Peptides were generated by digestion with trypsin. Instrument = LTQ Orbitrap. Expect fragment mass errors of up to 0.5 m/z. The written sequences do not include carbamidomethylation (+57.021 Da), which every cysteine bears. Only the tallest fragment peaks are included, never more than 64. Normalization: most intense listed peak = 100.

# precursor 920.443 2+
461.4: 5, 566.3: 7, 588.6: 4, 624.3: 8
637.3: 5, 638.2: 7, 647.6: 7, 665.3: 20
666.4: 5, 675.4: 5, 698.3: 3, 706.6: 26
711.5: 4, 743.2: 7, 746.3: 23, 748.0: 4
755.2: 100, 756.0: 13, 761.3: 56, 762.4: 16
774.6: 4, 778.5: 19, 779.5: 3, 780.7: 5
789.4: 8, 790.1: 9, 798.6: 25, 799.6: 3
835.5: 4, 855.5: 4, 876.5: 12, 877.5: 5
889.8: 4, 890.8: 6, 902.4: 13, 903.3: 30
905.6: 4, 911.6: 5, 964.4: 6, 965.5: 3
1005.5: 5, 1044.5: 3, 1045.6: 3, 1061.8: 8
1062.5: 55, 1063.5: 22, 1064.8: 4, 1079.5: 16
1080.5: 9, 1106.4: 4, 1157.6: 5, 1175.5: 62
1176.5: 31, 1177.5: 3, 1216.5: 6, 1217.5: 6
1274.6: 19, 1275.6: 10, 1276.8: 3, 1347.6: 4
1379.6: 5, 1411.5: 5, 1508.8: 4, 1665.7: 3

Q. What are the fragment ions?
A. y5 (624.3) | y6 (761.3) | y7 (876.5) | y8 (1005.5) | y9 (1062.5) | y10 (1175.5) | y11 (1274.6) | y12^2 (706.6) | y13 (1508.8) | y13^2 (755.2) | y14^2 (798.6) | b5 (566.3) | b6 (665.3) | b7 (778.5) | b8 (835.5) | b9 (964.4) | b10 (1079.5) | b11 (1216.5) | b12 (1379.6) | b15 (1665.7) | y9-H2O (1044.5) | y10-H2O (1157.6) | a6 (637.3) | parent-H2O^2 (911.6) | b6 M+1 (666.4) | y6 M+1 (762.4) | b7 M+1 (779.5) | y7 M+1 (877.5) | b9 M+1 (965.5) | y9 M+1 (1063.5) | b10 M+1 (1080.5) | y10 M+1 (1176.5) | y11 M+1 (1275.6)

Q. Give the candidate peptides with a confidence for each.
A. {"MLSPHVLGEDHYNTAR": 0.99}

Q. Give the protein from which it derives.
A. ATP synthase subunit beta, mitochondrial (ATPB, Q01859), residues 430 to 445; the same sequence is also encoded elsewhere (other genes: 5).